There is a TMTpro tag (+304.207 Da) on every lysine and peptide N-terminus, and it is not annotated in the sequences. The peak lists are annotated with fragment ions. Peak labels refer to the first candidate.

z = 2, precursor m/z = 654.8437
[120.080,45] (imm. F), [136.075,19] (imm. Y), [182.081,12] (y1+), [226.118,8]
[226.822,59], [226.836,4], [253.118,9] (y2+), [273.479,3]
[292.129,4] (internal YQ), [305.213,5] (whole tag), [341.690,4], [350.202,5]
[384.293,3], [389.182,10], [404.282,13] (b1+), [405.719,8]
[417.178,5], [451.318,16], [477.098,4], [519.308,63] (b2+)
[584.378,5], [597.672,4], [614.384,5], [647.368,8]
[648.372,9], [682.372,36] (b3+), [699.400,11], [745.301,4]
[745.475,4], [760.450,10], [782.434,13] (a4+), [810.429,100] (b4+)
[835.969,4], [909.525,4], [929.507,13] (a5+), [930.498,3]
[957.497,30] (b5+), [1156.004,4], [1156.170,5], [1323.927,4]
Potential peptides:
  VDYQFVAY: 99%
Modifications: only the fixed ones
Monoisotopic mass: 1307.6722 Da
Error: +0.5 ppm
Matched intensity: 63%
Bond coverage: 7 of 7
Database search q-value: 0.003
Specificity: one end was not made by the enzyme
Order not shown by the fragments: none

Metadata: The peptides come from proteins digested with trypsin. The mass spectrometer used for acquisition was Orbitrap Fusion Lumos.